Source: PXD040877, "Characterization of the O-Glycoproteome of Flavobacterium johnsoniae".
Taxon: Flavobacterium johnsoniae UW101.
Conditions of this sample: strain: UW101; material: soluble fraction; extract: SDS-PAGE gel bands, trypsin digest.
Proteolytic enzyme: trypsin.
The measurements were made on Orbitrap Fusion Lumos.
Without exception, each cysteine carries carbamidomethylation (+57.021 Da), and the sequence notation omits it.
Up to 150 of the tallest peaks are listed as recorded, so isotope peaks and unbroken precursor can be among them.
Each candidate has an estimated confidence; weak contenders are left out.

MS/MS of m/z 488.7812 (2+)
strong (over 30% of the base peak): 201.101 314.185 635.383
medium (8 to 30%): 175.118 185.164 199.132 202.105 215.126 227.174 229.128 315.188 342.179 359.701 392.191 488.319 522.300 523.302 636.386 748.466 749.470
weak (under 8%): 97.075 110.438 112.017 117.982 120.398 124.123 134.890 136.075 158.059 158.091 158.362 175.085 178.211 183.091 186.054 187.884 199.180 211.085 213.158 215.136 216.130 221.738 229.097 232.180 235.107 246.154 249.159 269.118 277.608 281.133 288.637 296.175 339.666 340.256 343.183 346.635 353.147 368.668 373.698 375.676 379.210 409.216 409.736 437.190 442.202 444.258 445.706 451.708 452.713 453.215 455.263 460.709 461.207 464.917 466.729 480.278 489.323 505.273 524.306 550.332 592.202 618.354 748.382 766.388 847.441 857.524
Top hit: [+42.0106]-WLILYAR
Estimated probability: 0.90
Elemental formula: C49H73N11O10
Theoretical neutral mass: 975.5542 Da
Precursor error: -6.5 ppm
Explained intensity: 69%
Backbone bonds with an ion: 6 of 6
Organism: Flavobacterium johnsoniae
Observed mass: 975.548 Da
Order not shown by the fragments: none
Ions assigned:
y(1)	175.118
y(2)	246.154
y(3)	409.216
y(4)	522.300
y(5)	635.383
y(6)	748.466
b(1)	229.097
b(2)	342.179
b(3)	455.263
y(1)-NH3	158.091
y(2)-NH3	229.128
y(3)-NH3	392.191
y(4)-NH3	505.273
y(5)-NH3	618.354
b(4)-H2O	550.332
a(1)	201.101
a(2)	314.185
int LI-CO	199.180
int LI	227.174
int YA	235.107
int LIL	340.256
Imm-Y	136.075
a(1) isotope	202.105
a(2) isotope	315.188
b(2) isotope	343.183
y(4) isotope	523.302
y(4) 2nd isotope	524.306
y(5) isotope	636.386
y(6) isotope	749.470